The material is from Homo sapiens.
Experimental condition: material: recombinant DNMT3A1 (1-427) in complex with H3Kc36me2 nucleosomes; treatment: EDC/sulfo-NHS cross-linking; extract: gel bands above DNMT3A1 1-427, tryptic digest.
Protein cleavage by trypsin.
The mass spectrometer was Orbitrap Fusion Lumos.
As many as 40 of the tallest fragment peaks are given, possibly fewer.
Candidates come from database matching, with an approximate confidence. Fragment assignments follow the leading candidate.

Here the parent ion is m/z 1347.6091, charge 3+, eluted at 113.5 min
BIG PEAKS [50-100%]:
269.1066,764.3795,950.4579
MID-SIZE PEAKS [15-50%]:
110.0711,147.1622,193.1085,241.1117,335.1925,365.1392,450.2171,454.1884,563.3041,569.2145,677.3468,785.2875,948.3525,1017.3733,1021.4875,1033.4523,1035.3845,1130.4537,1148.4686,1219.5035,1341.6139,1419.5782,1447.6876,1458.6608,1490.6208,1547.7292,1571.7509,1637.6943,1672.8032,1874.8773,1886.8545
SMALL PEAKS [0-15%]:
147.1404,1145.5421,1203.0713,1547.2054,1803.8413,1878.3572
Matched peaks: y3 (335.1925), y4 (450.2171), y5 (563.3041), y6 (677.3468), y7 (764.3795), y8 (950.4579), y9 (1021.4875), y13 (1458.6608), y14 (1571.7509), y15 (1672.8032), y16 (1803.8413), y17 (1874.8773), y21^2 (1145.5421), y35^2 (1886.8545), b2 (269.1066), b4 (454.1884), b5 (569.2145), b7 (785.2875), b8 (948.3525), b9 (1035.3845), b10 (1148.4686), b11 (1219.5035), b13 (1419.5782), b14 (1490.6208), b15 (1637.6943), b19^2 (1033.4523), y35-NH3^2 (1878.3572), b3-H2O (365.1392), b9-H2O (1017.3733), b10-H2O (1130.4537), a2 (241.1117), p-H2O^3 (1341.6139), imm(H) (110.0711)
Interpretation: HMNADTDYSIAEAAFNKGETAMTIN[Ammonia-loss]GPWAWSNIDTSK (prob. 70%)